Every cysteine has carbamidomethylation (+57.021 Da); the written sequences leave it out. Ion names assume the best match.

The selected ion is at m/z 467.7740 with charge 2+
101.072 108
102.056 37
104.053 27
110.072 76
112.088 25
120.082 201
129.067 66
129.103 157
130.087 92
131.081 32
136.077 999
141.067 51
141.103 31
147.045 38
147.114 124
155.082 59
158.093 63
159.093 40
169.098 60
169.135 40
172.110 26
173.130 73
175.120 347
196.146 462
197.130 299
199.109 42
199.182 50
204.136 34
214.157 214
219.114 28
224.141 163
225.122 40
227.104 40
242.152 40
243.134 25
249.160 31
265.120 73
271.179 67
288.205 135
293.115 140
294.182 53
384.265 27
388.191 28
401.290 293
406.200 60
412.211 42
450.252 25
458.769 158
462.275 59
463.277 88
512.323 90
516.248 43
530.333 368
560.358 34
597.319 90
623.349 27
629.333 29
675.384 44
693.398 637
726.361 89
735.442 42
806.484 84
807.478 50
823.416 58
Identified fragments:
- 101.072: a1
- 102.056: immonium E
- 112.088: immonium R-NH3
- 136.077: immonium Y
- 158.093: y1-NH3
- 175.120: y1
- 214.157: a2
- 224.141: b2-H2O
- 225.122: b2-NH3
- 242.152: b2
- 243.134: int. EL
- 265.120: int. YE-CO
- 271.179: y2-NH3
- 288.205: y2
- 293.115: int. YE
- 384.265: y3-NH3
- 388.191: b3-NH3
- 401.290: y3
- 406.200: int. LYE
- 458.769: precursor-H2O^2
- 512.323: y4-H2O
- 516.248: b4-H2O
- 530.333: y4
- 629.333: b5-H2O
- 675.384: y5-H2O
- 693.398: y5
- 806.484: y6
Top hit: QLYELLR [very high, 98%]
Mods: none | Intensity explained: 60% | Cleavages seen: 6 of 6 | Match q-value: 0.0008 | Order not fixed by the main ion series: none

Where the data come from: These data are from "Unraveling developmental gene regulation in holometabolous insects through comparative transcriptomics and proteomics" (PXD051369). Species of origin: Bombyx mori. Enzyme: trypsin. MS/MS on Orbitrap Exploris 480, fragmentation by HCD.